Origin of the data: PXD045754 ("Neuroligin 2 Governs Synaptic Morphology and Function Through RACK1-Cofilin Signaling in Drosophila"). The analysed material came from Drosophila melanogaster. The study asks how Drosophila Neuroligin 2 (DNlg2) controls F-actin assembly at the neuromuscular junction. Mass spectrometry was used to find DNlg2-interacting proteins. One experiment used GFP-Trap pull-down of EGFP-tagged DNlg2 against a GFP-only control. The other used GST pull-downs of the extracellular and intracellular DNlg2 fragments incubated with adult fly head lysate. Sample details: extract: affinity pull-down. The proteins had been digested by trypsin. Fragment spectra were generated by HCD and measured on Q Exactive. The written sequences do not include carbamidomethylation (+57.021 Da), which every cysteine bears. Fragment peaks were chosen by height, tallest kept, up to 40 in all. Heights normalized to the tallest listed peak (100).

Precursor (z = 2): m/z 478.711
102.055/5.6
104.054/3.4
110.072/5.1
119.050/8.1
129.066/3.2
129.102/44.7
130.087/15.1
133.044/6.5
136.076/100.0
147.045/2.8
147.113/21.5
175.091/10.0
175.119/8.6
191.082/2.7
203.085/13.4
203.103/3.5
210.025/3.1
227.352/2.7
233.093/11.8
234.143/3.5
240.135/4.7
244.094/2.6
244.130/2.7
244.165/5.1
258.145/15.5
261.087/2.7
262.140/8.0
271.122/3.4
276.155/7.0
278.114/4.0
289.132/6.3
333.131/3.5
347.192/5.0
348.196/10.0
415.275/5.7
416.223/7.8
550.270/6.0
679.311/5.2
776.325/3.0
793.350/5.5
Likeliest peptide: YNECKDK
Estimated confidence: very high
Other possibilities: nothing close
Modified residues: only the fixed ones
Chemical formula: C39H61N11O15S
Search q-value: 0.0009
Organism: Drosophila melanogaster
Observed mass: 955.407 Da
Matched peaks:
102.055 → immonium E
129.102 → y(1)-H2O
130.087 → y(1)-NH3
133.044 → immonium C(cam)
136.076 → immonium Y
147.113 → y(1)
244.094 → int NE
244.130 → y(2)-H2O
261.087 → b(2)-NH3
262.140 → y(2)
278.114 → b(2)
289.132 → int CK
550.270 → y(4)
679.311 → y(5)
776.325 → y(6)-NH3
793.350 → y(6)